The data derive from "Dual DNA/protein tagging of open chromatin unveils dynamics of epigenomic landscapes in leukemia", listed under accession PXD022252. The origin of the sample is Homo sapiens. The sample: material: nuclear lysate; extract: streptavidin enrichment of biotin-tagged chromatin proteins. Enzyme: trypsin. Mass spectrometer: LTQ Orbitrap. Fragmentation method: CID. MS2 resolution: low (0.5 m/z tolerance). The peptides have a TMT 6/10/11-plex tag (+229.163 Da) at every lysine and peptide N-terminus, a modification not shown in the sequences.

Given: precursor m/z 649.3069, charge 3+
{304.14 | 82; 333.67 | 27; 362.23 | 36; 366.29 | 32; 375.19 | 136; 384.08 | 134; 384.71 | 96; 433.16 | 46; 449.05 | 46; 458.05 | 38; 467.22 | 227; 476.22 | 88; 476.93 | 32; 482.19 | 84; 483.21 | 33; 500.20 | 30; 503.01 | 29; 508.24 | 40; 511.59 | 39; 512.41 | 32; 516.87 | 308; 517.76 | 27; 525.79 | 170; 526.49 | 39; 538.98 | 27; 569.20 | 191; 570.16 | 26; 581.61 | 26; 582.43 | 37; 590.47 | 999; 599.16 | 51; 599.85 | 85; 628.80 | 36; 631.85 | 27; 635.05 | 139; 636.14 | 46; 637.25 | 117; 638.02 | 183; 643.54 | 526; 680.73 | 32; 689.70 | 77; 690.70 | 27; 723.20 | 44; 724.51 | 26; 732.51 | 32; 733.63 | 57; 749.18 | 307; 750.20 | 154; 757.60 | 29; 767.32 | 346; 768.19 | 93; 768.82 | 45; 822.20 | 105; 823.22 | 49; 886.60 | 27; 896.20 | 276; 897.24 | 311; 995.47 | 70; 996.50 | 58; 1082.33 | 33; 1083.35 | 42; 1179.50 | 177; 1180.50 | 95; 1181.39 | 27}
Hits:
  DHSPTPSVFNSDEER (prob. 99%)
Monoisotopic mass: 1944.9016 Da; Mass error: -1.4 ppm; Intensity explained: 72%; Cleavages seen: 11 of 14; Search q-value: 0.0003; Source protein: Pre-mRNA 3'-end-processing factor FIP1 (FIP1L1, Q6UN15); Species: Homo sapiens; Neutral mass: 1944.899 Da; Order taken from the database: D1-H2, S11-D12, E14-R15
Assignments:
{304.14 | 82 y(2); 333.67 | 27 b(4)++; 362.23 | 36 ?; 366.29 | 32 ?; 375.19 | 136 y(6)++ or b(5)-H2O++; 384.08 | 134 b(5)++; 384.71 | 96 ?; 433.16 | 46 y(3); 449.05 | 46 ?; 458.05 | 38 ?; 467.22 | 227 b(7)-H2O++; 476.22 | 88 b(7)++; 476.93 | 32 ?; 482.19 | 84 b(2); 483.21 | 33 b(2) isotope; 500.20 | 30 ?; 503.01 | 29 ?; 508.24 | 40 ?; 511.59 | 39 ?; 512.41 | 32 ?; 516.87 | 308 b(8)-H2O++; 517.76 | 27 ?; 525.79 | 170 b(8)++; 526.49 | 39 ?; 538.98 | 27 ?; 569.20 | 191 b(3); 570.16 | 26 b(3) isotope; 581.61 | 26 ?; 582.43 | 37 ?; 590.47 | 999 y(10)++; 599.16 | 51 b(9)++; 599.85 | 85 ?; 628.80 | 36 ?; 631.85 | 27 ?; 635.05 | 139 y(5); 636.14 | 46 y(5) isotope; 637.25 | 117 ?; 638.02 | 183 ?; 643.54 | 526 precursor-H2O+++; 680.73 | 32 ?; 689.70 | 77 ?; 690.70 | 27 ?; 723.20 | 44 ?; 724.51 | 26 ?; 732.51 | 32 ?; 733.63 | 57 ?; 749.18 | 307 y(6); 750.20 | 154 y(6) isotope; 757.60 | 29 ?; 767.32 | 346 b(5); 768.19 | 93 b(5) isotope; 768.82 | 45 ?; 822.20 | 105 b(13)++; 823.22 | 49 ?; 886.60 | 27 ?; 896.20 | 276 y(7); 897.24 | 311 ?; 995.47 | 70 y(8); 996.50 | 58 ?; 1082.33 | 33 y(9); 1083.35 | 42 ?; 1179.50 | 177 y(10); 1180.50 | 95 y(10) isotope; 1181.39 | 27 ?}